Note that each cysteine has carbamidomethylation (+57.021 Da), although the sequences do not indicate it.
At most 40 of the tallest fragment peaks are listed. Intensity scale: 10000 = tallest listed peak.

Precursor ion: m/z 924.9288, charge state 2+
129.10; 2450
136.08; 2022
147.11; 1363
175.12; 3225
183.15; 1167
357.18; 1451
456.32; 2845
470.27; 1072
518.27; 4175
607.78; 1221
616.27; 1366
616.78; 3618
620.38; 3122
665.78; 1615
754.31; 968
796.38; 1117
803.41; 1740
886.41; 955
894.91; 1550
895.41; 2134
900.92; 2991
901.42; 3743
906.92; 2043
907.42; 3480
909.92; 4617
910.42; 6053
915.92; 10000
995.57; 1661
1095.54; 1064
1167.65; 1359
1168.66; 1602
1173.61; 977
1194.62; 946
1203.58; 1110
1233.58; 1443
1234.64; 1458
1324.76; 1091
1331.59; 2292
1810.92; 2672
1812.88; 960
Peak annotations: 136.08: imm Y, 175.12: y1, 518.27: y4, 616.27: y5-NH3, 665.78: y11-NH3++, 754.31: b7, 895.41: y7, 915.92: precursor-H2O++, 1095.54: y9, 1194.62: y10, 1331.59: b12
Peptide: YGPIADVSIVYDQQSR plus a calcium ion in place of two protons (+37.947 Da), site not determined
Match confidence: about even, 40%
Alternative assignments: another sequence or form (about even, 60%)

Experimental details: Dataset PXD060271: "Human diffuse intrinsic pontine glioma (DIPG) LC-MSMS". organism=Homo sapiens. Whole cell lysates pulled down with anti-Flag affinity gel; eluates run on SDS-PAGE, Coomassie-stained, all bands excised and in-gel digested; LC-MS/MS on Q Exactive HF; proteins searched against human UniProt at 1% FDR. Conditions of this sample: material: cells; extract: anti-Flag immunoprecipitation. Enzyme used for proteolysis: trypsin. Instrument and fragmentation method: Q Exactive HF, HCD.